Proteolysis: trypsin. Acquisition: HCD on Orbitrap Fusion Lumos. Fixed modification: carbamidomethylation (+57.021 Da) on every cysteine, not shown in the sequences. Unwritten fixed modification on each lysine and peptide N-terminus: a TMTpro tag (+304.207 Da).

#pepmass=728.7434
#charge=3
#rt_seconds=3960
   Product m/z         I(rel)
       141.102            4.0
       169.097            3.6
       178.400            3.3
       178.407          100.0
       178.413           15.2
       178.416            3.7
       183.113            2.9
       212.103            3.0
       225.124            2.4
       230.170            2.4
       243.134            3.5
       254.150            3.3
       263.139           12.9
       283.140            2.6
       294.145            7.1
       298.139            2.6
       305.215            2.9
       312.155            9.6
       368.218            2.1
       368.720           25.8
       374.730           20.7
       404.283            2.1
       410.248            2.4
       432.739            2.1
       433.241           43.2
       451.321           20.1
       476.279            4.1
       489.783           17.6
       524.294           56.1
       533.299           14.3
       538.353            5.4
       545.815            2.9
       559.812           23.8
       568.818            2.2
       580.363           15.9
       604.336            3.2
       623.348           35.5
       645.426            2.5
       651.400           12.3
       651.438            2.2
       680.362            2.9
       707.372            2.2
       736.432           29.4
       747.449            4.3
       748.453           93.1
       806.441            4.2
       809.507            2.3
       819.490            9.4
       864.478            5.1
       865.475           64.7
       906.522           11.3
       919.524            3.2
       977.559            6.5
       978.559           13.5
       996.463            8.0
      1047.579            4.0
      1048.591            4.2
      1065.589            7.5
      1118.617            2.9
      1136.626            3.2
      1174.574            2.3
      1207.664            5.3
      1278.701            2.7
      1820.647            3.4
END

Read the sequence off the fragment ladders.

For precursor m/z 728.7434 and charge 3+: neutral mass 2183.208 Da.

y series (read from the C-terminus; start 19.018, water plus a proton):
y1 451.321: +432.303 = K(+304.21)
y2 580.363: +129.042 = E
y3 651.400: +71.037 = A
y4 748.453: +97.053 = P
y5 819.490: +71.037 = A
y6 906.522: +87.032 = S
y7 977.559: +71.037 = A
y8 1048.591: +71.032 = A
Final y -> MH+: 1135.62 = unidentified residues

The b series goes from the N-terminus, and its starting value is a proton (1.007):
b2 476.279: +475.272 = perhaps G + N, after taking off the terminal +304.21 (order unknown)
b3 623.348: +147.069 = F
b4 736.432: +113.084 = L/I
b5 865.475: +129.043 = E
b6 978.559: +113.084 = L/I
b7 1065.589: +87.030 = S
b8 1136.626: +71.037 = A
b9 1207.664: +71.038 = A
b10 1278.701: +71.037 = A

What the steps support is [gap 475.272]FLELSAAASAPAEK; they leave the rest open. L stands for leucine or isoleucine, which have the same mass.

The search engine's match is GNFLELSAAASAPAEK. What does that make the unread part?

475.272 Da is (tmtpro)-GN, whose residues add up to 475.272.
Peptide mass: 2183.208 Da (calculated).

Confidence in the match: almost certain, 99%
Assignments: y1 451.321; y2 580.363; y3 651.400; y4 748.453; y4^2+ 374.730; y5 819.490; y5^2+ 410.248; y6 906.522; y7 977.559; y8 1048.591; b2 476.279; b3 623.348; b4 736.432; b5 865.475; b6 978.559; b7 1065.589; b8 1136.626; b9 1207.664; b10 1278.701; b7-H2O 1047.579; b8-H2O 1118.617; int AP-CO 141.102; int AP 169.097; int LE-H2O 225.124; int LE 243.134; int PAE 298.139; intact tag 305.215